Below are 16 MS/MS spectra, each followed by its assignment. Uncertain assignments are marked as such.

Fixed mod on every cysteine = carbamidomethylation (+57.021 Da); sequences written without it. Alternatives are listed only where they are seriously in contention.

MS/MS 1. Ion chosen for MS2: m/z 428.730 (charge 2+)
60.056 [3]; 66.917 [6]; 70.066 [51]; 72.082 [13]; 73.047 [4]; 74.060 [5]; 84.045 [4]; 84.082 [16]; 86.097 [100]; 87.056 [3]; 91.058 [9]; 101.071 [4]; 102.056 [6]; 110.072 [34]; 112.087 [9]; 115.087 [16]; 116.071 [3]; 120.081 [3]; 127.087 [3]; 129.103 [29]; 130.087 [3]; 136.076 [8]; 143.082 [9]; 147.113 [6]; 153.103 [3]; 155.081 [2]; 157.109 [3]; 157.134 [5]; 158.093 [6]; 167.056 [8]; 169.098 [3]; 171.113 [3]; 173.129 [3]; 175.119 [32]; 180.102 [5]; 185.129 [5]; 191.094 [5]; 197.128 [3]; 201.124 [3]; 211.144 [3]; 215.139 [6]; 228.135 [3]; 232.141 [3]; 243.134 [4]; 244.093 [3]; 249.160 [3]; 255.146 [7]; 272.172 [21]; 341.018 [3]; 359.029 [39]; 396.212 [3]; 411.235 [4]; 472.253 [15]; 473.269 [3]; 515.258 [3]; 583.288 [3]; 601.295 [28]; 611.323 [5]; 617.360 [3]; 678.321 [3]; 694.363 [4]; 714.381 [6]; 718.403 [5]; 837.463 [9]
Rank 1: AAIEAEPR (prob. 80%)
Fragment annotation: y1+ +R at 175.119 | y2+ +P at 272.172 | y4+ +AE at 472.253 | y5+ +E at 601.295 | y6+ +I at 714.381 | b2+ +AA at 143.082 | y1-H2O+ at 157.109 | y1-NH3+ at 158.093 | y2-NH3+ at 255.146 | y5-H2O+ at 583.288 | a2+ at 115.087 | int. AI-CO at 157.134 | int. AI at 185.129 | int. IE-CO at 215.139 | int. IE at 243.134 | P immonium at 70.066 | E-H2O immonium at 84.045 | L/I immonium at 86.097 | E immonium at 102.056 | R-NH3 immonium at 112.087

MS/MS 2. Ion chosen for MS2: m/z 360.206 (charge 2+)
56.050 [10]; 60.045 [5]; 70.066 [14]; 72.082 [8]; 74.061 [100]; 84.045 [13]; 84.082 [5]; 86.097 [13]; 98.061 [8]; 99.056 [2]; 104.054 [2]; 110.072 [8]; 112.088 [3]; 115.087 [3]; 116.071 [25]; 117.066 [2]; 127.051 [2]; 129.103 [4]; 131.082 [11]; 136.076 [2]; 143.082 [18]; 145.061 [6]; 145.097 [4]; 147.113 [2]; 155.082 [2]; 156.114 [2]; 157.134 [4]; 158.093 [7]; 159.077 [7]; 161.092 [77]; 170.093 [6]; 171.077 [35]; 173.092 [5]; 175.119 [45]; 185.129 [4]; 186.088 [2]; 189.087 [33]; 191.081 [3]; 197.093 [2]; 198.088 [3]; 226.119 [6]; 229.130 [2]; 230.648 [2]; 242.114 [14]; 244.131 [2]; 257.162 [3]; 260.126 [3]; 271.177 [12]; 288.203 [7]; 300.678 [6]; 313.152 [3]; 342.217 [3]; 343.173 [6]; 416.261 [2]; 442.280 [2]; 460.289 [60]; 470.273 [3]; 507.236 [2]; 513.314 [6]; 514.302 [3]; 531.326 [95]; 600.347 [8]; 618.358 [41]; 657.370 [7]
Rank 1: TSATAIR (prob. 80%)
Fragment annotation: y1+ +R at 175.119 | y2+ +I at 288.203 | y4+ +TA at 460.289 | y4++ at 230.648 | y5+ +A at 531.326 | y6+ +S at 618.358 | b2+ +TS at 189.087 | b3+ +A at 260.126 | y1-NH3+ at 158.093 | y2-NH3+ at 271.177 | y3-NH3+ at 342.217 | y4-H2O+ at 442.280 | y5-H2O+ at 513.314 | y5-NH3+ at 514.302 | y5-H2O++ at 257.162 | y6-H2O+ at 600.347 | y6-H2O++ at 300.678 | b2-H2O+ at 171.077 | b3-H2O+ at 242.114 | a1+ at 74.061 | a2+ at 161.092 | int. SA-CO at 131.082 | int. AT-CO at 145.097 | int. AT-H2O at 155.082 | int. AI-CO at 157.134 | int. SA at 159.077 | int. AT at 173.092 | int. AI at 185.129 | int. ATA-H2O at 226.119 | int. ATA at 244.131 | S immonium at 60.045 | L/I immonium at 86.097 | R-NH3 immonium at 112.088

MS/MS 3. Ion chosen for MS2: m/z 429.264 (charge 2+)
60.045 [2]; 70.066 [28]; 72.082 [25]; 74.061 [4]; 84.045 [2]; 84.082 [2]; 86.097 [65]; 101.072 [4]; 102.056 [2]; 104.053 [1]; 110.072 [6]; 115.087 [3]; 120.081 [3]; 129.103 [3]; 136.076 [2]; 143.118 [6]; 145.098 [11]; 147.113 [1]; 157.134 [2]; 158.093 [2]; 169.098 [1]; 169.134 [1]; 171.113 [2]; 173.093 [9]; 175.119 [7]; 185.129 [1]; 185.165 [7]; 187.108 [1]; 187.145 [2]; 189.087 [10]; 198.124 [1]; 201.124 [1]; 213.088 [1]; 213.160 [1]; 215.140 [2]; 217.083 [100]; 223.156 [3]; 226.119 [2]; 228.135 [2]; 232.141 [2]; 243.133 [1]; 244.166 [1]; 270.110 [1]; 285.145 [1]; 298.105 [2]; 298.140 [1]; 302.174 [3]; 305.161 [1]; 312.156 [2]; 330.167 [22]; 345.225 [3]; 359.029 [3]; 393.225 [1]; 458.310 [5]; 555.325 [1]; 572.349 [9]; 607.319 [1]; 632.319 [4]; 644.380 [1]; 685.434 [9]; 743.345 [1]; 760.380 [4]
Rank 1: TALNLLGR (prob. 95%)
PTMs: none
Share of listed intensity explained: 31%
Fragment annotation: y1+ +R at 175.119 | y2+ +G at 232.141 | y3+ +L at 345.225 | y4+ +L at 458.310 | y5+ +N at 572.349 | y6+ +L at 685.434 | b2+ +TA at 173.093 | y1-NH3+ at 158.093 | y5-NH3+ at 555.325 | a1+ at 74.061 | a2+ at 145.098 | L/I immonium at 86.097

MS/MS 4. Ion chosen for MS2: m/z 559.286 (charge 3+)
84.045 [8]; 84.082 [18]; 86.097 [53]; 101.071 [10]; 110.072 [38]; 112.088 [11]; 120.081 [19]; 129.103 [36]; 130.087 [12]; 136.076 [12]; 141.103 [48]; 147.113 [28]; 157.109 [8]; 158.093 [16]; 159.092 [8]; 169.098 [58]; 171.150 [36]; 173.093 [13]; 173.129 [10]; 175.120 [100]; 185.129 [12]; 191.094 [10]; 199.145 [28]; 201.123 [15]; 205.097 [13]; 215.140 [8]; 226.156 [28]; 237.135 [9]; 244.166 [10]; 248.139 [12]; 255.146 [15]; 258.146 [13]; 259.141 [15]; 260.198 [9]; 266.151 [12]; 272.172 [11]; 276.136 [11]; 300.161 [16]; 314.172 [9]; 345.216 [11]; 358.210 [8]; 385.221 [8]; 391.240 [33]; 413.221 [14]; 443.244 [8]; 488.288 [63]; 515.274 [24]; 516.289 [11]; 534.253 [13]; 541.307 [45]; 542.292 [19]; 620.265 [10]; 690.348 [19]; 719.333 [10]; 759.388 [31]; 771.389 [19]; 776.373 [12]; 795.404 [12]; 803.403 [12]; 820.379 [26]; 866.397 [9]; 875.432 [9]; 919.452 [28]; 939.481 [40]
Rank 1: no confident match

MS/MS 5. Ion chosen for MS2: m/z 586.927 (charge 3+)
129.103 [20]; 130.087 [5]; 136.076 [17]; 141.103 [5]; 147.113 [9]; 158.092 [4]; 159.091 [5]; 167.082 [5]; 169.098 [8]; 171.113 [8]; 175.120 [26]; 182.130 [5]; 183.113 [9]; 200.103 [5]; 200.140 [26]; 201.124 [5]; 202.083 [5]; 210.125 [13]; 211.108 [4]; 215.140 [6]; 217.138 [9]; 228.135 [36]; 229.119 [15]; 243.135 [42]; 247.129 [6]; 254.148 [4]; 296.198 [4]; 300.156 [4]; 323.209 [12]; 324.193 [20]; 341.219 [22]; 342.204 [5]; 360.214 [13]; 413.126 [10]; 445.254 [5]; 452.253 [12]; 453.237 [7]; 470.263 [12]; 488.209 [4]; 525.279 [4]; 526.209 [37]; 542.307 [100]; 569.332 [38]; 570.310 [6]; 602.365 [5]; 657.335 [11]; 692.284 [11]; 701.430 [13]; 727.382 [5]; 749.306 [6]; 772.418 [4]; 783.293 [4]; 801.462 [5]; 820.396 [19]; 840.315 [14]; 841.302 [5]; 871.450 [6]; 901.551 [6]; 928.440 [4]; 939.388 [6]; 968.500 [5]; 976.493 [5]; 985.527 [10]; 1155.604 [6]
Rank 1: none found

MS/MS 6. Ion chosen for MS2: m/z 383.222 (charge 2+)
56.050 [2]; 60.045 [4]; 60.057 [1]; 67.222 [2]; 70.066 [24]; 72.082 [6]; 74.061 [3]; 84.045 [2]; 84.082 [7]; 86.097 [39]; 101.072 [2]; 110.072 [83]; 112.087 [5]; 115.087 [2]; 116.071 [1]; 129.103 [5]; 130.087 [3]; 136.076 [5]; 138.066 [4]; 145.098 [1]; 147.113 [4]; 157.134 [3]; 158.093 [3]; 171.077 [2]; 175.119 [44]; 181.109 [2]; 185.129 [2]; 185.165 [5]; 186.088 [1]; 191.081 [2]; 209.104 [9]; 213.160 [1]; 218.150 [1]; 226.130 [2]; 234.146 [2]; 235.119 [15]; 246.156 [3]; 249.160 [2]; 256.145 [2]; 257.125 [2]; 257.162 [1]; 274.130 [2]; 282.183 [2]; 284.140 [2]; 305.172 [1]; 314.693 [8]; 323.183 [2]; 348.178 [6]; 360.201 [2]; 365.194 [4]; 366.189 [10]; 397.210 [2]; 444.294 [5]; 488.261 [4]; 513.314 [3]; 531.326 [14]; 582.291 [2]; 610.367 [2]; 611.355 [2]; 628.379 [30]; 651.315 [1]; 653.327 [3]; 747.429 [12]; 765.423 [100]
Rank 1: HPSGLVR (prob. 75%)
Fragment annotation: y1+ +R at 175.119 | y4+ +GLV at 444.294 | y5+ +S at 531.326 | y6+ +P at 628.379 | y6++ at 314.693 | b2+ +HP at 235.119 | y1-NH3+ at 158.093 | y2-NH3+ at 257.162 | y5-H2O+ at 513.314 | y6-H2O+ at 610.367 | y6-NH3+ at 611.355 | int. LV-CO at 185.165 | int. LV at 213.160 | S immonium at 60.045 | P immonium at 70.066 | V immonium at 72.082 | L/I immonium at 86.097 | H immonium at 110.072 | R-NH3 immonium at 112.087

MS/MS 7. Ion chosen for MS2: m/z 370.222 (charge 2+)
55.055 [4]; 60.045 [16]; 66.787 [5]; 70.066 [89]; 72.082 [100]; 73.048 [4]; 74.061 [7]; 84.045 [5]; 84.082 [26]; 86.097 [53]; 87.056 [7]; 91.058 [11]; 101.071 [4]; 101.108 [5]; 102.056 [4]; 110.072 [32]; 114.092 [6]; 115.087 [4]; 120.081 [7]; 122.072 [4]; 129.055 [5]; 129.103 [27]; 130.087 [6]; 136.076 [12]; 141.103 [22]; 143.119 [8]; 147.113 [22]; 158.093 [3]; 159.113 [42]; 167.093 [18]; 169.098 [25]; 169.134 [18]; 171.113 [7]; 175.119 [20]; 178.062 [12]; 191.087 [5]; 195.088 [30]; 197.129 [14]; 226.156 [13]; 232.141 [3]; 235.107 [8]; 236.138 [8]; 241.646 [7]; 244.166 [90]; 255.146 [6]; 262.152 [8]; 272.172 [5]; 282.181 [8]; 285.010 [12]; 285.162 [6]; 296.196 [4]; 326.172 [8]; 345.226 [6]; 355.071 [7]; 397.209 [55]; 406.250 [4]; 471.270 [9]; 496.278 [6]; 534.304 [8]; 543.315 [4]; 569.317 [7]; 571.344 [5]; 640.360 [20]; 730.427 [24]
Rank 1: none found

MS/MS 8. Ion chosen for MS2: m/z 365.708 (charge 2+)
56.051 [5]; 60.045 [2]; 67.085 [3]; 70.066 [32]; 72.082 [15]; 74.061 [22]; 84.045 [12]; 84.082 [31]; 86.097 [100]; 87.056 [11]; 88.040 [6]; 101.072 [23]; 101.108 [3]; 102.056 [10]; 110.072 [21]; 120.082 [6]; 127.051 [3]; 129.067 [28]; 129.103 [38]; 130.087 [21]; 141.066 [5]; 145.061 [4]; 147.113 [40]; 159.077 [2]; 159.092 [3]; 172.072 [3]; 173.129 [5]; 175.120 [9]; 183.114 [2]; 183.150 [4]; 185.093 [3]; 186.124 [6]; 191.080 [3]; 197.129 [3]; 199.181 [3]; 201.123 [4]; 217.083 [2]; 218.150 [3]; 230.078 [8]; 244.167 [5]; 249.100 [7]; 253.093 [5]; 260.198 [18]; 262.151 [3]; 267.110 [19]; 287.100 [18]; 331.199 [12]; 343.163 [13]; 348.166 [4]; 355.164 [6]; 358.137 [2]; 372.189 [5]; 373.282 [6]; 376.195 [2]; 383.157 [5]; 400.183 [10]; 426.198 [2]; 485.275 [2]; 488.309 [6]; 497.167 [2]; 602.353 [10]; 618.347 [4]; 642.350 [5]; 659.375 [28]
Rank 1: AGNDLLK (prob. 95%)
PTMs: none
Share of listed intensity explained: 61%
Fragment annotation: y1+ +K at 147.113 | y2+ +L at 260.198 | y3+ +L at 373.282 | y4+ +D at 488.309 | y5+ +N at 602.353 | y6+ +G at 659.375 | b2+ +AG at 129.067 | b4+ +ND at 358.137 | y1-H2O+ at 129.103 | y1-NH3+ at 130.087 | y6-NH3+ at 642.350 | a2+ at 101.072 | int. GN at 172.072 | int. ND at 230.078 | int. GND at 287.100 | int. NDL at 343.163 | int. GNDL at 400.183 | K-NH3 immonium at 84.082 | L/I immonium at 86.097 | N immonium at 87.056 | D immonium at 88.040 | K immonium at 101.108

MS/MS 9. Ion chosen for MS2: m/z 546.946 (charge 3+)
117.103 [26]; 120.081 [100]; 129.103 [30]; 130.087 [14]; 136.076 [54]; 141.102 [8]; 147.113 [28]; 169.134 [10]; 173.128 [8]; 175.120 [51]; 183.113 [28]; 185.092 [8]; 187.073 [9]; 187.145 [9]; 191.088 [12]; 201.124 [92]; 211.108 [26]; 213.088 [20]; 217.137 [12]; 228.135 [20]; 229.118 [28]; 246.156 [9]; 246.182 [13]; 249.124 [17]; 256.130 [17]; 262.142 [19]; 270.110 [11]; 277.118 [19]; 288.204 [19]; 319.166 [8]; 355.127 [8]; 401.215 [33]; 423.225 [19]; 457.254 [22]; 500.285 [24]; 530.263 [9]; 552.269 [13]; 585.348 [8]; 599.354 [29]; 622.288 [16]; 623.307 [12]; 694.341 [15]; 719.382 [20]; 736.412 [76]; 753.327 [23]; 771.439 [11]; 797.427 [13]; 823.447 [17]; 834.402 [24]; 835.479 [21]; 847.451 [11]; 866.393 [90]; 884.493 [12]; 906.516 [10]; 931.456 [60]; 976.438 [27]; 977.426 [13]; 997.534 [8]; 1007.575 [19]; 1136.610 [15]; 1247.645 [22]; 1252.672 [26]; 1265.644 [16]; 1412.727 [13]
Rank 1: no confident match

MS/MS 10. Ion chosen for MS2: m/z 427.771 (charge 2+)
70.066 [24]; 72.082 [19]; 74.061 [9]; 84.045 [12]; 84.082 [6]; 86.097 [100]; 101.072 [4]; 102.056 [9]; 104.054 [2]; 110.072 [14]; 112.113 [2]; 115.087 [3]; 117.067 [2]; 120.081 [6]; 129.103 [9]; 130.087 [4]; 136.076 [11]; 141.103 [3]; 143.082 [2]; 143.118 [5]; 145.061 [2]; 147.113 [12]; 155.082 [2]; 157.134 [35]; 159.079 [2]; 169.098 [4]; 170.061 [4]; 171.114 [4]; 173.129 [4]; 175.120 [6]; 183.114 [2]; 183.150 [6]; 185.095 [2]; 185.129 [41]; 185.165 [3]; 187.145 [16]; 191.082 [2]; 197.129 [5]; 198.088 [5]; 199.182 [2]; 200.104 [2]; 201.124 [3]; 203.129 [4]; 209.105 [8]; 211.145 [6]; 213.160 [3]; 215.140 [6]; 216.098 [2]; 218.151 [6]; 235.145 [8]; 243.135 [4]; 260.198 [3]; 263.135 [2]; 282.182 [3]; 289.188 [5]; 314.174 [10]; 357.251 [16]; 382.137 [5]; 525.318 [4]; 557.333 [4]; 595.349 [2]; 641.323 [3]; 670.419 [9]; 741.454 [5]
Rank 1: LALEAPLK (prob. 85%)
PTMs: none
Share of listed intensity explained: 63%
Fragment annotation: y1+ +K at 147.113 | y2+ +L at 260.198 | y3+ +P at 357.251 | y5+ +EA at 557.333 | y6+ +L at 670.419 | y7+ +A at 741.454 | b2+ +LA at 185.129 | b6+ at 595.349 | y1-H2O+ at 129.103 | y1-NH3+ at 130.087 | a2+ at 157.134 | int. AP-CO at 141.103 | int. AP at 169.098 | int. PL-CO at 183.150 | int. PL at 211.145 | int. LE-CO at 215.140 | int. LE at 243.135 | int. APL at 282.182 | int. ALE at 314.174 | P immonium at 70.066 | E-H2O immonium at 84.045 | K-NH3 immonium at 84.082 | L/I immonium at 86.097 | E immonium at 102.056

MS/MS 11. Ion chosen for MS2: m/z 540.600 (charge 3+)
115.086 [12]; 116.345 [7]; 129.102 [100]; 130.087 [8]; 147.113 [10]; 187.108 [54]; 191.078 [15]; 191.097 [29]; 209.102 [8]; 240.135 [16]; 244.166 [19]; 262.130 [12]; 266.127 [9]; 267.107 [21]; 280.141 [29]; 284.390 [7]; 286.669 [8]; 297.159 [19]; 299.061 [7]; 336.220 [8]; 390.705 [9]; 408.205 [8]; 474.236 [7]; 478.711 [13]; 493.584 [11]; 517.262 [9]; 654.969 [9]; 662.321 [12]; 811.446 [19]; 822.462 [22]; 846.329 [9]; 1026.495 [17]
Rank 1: KDSGQRNDLEAGMAK (prob. 60%)
Fragment annotation: y1+ +K at 147.113 | y1-H2O+ at 129.102 | y1-NH3+ at 130.087

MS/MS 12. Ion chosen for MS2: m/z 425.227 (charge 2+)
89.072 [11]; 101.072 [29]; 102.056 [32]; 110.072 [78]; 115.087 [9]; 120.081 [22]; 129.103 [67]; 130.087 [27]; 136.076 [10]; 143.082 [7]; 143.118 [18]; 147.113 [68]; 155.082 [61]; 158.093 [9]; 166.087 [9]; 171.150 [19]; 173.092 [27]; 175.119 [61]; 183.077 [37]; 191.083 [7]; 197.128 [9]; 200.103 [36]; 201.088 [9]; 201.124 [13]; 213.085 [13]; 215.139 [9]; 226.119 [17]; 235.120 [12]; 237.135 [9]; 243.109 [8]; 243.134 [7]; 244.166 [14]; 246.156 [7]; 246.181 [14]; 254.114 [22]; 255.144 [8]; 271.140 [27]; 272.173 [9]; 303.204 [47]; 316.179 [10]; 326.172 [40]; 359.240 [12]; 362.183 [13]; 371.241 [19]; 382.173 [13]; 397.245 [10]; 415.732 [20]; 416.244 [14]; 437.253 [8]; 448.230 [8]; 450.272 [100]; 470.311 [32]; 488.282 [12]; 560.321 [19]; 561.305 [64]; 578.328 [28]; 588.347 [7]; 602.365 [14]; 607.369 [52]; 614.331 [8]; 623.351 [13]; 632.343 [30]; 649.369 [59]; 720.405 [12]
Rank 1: EAAQFGVK (prob. 99%)
PTMs: none
Share of listed intensity explained: 52%
Fragment annotation: y1+ +K at 147.113 | y2+ +V at 246.181 | y3+ +G at 303.204 | y4+ +F at 450.272 | y5+ +Q at 578.328 | y6+ +A at 649.369 | y7+ +A at 720.405 | b2+ +EA at 201.088 | y1-H2O+ at 129.103 | y1-NH3+ at 130.087 | y5-NH3+ at 561.305 | y6-NH3+ at 632.343 | b2-H2O+ at 183.077 | b3-H2O+ at 254.114 | b4-H2O+ at 382.173 | a1+ at 102.056 | a2+ at 173.092 | int. AA-CO at 115.087 | int. AA at 143.082 | int. AQ at 200.103 | int. AAQ at 271.140 | Q immonium at 101.072 | F immonium at 120.081

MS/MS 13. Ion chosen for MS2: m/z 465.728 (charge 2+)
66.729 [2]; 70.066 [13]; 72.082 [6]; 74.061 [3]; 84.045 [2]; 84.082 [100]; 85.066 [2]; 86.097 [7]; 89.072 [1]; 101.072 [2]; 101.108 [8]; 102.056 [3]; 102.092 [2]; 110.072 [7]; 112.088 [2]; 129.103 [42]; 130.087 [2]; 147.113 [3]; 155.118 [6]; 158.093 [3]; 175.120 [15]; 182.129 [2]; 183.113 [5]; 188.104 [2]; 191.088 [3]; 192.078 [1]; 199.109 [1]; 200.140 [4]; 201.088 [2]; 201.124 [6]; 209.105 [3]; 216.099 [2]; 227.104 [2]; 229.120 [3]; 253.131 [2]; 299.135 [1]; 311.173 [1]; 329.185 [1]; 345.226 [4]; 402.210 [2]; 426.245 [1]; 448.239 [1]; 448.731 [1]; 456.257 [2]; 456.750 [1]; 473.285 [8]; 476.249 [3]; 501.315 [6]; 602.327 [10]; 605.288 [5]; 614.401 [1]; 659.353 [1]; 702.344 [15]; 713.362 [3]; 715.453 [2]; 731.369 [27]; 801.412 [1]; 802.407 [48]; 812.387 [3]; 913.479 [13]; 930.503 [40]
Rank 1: VEPEETAR (prob. 55%)
Fragment annotation: y1+ +R at 175.120 | y4+ +ETA at 476.249 | y5+ +E at 605.288 | y6+ +P at 702.344 | b2+ +VE at 229.120 | y1-NH3+ at 158.093 | a2+ at 201.124 | P immonium at 70.066 | V immonium at 72.082 | T immonium at 74.061 | E-H2O immonium at 84.045 | E immonium at 102.056 | R-NH3 immonium at 112.088

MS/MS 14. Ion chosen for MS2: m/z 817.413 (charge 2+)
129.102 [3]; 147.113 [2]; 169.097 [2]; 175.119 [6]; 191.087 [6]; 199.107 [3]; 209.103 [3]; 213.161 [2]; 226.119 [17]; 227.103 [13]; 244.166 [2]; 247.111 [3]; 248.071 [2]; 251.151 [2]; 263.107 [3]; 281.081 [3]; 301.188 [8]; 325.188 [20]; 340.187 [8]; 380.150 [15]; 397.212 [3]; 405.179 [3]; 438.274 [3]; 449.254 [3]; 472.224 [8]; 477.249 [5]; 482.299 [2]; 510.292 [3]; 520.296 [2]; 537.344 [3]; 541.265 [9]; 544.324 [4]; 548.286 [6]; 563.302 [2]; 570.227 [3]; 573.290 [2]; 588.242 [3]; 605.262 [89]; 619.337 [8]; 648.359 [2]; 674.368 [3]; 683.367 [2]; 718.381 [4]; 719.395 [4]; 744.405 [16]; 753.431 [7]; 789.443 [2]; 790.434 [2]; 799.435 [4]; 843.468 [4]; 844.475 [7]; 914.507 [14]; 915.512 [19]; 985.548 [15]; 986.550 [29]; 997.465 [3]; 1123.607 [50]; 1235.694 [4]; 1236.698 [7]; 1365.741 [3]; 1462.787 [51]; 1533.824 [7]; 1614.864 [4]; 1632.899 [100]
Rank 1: no reliable match

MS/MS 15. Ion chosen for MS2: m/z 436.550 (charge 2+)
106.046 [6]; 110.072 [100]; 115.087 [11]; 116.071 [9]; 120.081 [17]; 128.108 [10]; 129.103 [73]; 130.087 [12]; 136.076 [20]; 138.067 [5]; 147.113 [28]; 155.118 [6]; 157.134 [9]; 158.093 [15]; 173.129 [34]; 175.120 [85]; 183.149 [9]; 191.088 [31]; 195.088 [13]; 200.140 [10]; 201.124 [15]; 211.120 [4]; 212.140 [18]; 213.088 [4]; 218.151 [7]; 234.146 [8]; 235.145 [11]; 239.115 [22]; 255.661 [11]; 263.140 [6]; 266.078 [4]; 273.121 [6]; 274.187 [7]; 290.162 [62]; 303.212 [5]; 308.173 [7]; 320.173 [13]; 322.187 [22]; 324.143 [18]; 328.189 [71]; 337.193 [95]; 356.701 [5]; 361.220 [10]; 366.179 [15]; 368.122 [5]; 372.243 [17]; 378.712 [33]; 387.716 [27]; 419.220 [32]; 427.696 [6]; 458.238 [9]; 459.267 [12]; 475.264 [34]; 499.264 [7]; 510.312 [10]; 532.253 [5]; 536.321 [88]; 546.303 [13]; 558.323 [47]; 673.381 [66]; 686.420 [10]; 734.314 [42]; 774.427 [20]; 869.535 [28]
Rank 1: unassigned

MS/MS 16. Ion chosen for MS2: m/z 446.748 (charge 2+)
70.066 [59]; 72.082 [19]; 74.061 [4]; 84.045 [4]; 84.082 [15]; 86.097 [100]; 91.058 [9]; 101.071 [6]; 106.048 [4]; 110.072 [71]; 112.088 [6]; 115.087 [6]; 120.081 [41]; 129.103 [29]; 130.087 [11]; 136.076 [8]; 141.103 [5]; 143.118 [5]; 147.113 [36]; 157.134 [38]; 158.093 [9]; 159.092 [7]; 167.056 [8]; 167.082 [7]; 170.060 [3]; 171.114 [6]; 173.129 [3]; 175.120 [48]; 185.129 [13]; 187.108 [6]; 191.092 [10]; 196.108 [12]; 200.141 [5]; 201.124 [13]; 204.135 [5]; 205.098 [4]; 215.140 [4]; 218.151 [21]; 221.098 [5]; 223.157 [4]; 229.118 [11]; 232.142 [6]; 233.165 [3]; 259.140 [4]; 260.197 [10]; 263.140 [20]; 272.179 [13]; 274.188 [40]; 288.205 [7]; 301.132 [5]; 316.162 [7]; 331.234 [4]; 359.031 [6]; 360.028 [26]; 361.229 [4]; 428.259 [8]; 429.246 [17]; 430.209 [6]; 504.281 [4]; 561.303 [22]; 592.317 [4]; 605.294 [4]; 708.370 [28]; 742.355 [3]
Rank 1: ALFGSIER (prob. 65%)
Fragment annotation: y1+ +R at 175.120 | y4+ +SIE at 504.281 | y5+ +G at 561.303 | y6+ +F at 708.370 | b2+ +AL at 185.129 | y1-NH3+ at 158.093 | a2+ at 157.134 | E-H2O immonium at 84.045 | L/I immonium at 86.097 | R-NH3 immonium at 112.088 | F immonium at 120.081

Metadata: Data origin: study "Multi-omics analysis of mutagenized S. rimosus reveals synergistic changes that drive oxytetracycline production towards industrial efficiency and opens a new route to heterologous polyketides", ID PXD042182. Sample species: Streptomyces rimosus subsp. rimosus. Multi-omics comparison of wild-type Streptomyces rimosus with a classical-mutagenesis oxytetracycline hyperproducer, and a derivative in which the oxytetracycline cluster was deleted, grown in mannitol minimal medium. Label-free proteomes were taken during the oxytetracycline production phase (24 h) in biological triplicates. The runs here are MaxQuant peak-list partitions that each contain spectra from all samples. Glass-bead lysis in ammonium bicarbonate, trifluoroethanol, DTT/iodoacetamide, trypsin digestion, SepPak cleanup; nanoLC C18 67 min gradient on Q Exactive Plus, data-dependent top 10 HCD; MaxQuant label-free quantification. The protease here was trypsin. Peaks come from MaxQuant's processed lists, in which most multiply charged fragments are given as 1+.